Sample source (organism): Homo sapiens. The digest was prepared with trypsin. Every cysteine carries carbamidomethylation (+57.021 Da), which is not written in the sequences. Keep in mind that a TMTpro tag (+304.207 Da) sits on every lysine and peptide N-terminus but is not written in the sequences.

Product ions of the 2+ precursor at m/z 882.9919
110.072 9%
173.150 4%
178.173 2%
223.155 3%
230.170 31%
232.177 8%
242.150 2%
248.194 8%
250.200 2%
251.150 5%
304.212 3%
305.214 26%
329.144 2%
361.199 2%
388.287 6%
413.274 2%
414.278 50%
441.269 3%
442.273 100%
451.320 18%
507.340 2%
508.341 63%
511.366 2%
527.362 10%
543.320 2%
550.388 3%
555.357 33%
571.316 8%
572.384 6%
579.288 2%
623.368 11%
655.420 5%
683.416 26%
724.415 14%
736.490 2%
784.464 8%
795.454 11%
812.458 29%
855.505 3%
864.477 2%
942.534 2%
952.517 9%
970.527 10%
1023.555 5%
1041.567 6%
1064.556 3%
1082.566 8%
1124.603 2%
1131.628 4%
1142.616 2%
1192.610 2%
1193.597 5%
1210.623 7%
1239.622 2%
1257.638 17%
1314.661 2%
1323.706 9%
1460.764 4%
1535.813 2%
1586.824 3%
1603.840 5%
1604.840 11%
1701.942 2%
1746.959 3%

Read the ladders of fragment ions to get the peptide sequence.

The precursor, m/z 882.9919 with charge state 2+, has neutral mass 1763.969 Da.

y series read C-terminus first; origin at water plus a proton (19.018):
y1 451.320: +432.302 = K(+304.21)
y2 508.341: +57.021 = G
y3 623.368: +115.027 = D
y4 724.415: +101.047 = T
y5 795.454: +71.039 = A
y? 1082.566: +287.112 = a mass that would fit T + W
y? 1210.623: +128.057 = Q
y? 1323.706: +113.083 = L/I
From the last y ion to the intact peptide (MH+): 441.27 = H with the terminal +304.21

The b-ion series, read from the N-terminus, with a start of 1.007 (one proton):
b1 442.273: +441.266 = H with the terminal +304.21
b2 555.357: +113.084 = L/I
b3 683.416: +128.059 = Q
b4 812.458: +129.042 = E
b6 970.527: +158.069 = a mass that would fit A + S, or G + T
b7 1041.567: +71.040 = A
b8 1142.616: +101.049 = T
b9 1257.638: +115.022 = D
b10 1314.661: +57.023 = G
The whole peptide (MH+ - H2O) lies 432.30 above the last b ion, matching K(+304.21)

Reading, N- to C-terminus: HLQE<gap 158.069>ATDGK (unresolved stretches are given as masses). Leu and Ile weigh the same, so both are written L.

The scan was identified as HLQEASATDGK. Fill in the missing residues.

158.069 Da is AS, whose residues add up to 158.069.
Calculated mass 1763.966 Da; observed 1763.969 Da.

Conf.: near certain, 99%
What each peak is: [(110.072, "imm H"), (242.150, "internal LQ"), (305.214, "whole tag"), (329.144, "internal QEA"), (414.278, "a(1)"), (442.273, "b(1)"), (451.320, "y(1)"), (508.341, "y(2)"), (527.362, "a(2)"), (555.357, "b(2)"), (623.368, "y(3)"), (655.420, "a(3)"), (683.416, "b(3)"), (724.415, "y(4)"), (784.464, "a(4)"), (795.454, "y(5)"), (812.458, "b(4)"), (864.477, "y(6)-H2O"), (942.534, "a(6)"), (952.517, "b(6)-H2O"), (970.527, "b(6)"), (1023.555, "b(7)-H2O"), (1041.567, "b(7)"), (1064.556, "y(8)-H2O"), (1082.566, "y(8)"), (1124.603, "b(8)-H2O"), (1142.616, "b(8)"), (1192.610, "y(9)-H2O"), (1193.597, "y(9)-NH3"), (1210.623, "y(9)"), (1239.622, "b(9)-H2O"), (1257.638, "b(9)"), (1314.661, "b(10)"), (1323.706, "y(10)")]